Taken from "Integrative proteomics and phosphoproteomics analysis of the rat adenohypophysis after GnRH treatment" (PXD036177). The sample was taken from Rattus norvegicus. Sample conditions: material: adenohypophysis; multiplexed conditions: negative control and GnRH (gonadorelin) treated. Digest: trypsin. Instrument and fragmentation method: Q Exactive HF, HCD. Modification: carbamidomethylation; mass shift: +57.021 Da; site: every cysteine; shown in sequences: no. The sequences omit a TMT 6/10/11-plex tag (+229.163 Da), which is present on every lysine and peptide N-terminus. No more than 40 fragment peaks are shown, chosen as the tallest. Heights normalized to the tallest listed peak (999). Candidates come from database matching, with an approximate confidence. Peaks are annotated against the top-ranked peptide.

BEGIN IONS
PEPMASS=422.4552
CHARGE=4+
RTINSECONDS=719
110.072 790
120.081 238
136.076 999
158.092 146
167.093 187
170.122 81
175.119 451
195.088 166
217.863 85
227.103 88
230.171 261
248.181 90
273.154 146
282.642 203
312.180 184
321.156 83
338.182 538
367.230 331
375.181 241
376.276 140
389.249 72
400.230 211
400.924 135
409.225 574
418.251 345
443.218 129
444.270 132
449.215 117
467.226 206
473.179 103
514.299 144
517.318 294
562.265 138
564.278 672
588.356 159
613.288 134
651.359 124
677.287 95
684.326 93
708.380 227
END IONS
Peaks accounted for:
* 110.072 = imm(H)
* 120.081 = imm(F)
* 136.076 = imm(Y)
* 158.092 = y1-NH3+
* 167.093 = internal-HG-CO
* 175.119 = y1+
* 195.088 = internal-HG
* 227.103 = internal-PE
* 230.171 = whole tag
* 282.642 = y4++
* 321.156 = y2-NH3+
* 338.182 = y2+
* 367.230 = b1+
* 375.181 = b7+++
* 449.215 = y3-H2O+
* 467.226 = y3+
* 473.179 = internal-GHYD
* 514.299 = b2+
* 562.265 = b7++
* 564.278 = y4+
* 651.359 = b3+
* 708.380 = b4+
Potential peptides:
#1 HFHGHYDPEYR, probability 0.99
PTMs: only the fixed ones | Error: +0.9 ppm | Share of listed intensity explained: 68% | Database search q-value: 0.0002 | Protein: BCLAF1 and THRAP3 family member 3 (Bclaf3, B2GUW9) | Protein positions: 30-40 | Species: Rattus norvegicus | Observed mass: 1685.792 Da
Probable second peptide in the scan: STVASM[Oxidation]MHR/3 at m/z 422.22, with y2+ 312.180, b2+ 418.251, y3+ 443.218, b3+ 517.318, b4+ 588.356, y5+ 677.287